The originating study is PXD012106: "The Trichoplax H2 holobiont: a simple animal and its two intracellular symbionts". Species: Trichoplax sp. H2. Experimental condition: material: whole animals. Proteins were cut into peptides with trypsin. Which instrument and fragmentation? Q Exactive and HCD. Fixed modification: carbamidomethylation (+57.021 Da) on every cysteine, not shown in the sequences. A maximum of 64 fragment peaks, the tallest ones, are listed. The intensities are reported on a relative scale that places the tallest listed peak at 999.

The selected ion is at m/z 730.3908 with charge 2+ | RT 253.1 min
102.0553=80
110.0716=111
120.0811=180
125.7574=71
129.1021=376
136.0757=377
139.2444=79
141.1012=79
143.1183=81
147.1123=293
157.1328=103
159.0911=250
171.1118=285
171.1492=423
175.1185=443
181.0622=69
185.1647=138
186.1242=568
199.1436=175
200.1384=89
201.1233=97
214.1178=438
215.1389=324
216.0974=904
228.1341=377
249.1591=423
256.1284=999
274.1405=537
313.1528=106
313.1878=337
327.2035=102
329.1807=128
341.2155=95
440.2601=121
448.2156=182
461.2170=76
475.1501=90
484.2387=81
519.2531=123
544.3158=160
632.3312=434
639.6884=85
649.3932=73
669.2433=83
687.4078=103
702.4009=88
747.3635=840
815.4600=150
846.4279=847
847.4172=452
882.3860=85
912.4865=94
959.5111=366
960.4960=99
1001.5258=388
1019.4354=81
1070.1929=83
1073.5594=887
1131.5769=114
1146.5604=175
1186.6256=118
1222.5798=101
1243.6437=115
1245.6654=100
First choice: SSVINLVDLAGSER 99%
Elemental formula: C61H106N18O23 | Calculated monoisotopic mass: 1458.7678 Da | Bond coverage: 9 of 13 | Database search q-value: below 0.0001 | Protein match: Kinesin-like protein (TRIADDRAFT_30614, B3S7H1) | Stretches of unproven order: S1-V3, G11-E13
Fragment annotation: imm E at 102.0553, y1 at 175.1185, int(AGS) at 216.0974, b3-H2O at 256.1284, b3 at 274.1405, int(VIN) at 327.2035, int(LAGS) at 329.1807, int(INL) at 341.2155, y4 at 448.2156, b5-NH3 at 484.2387, y5 at 519.2531, y6 at 632.3312, y7 at 747.3635, y8 at 846.4279, y9 at 959.5111, y10 at 1073.5594, y11 at 1186.6256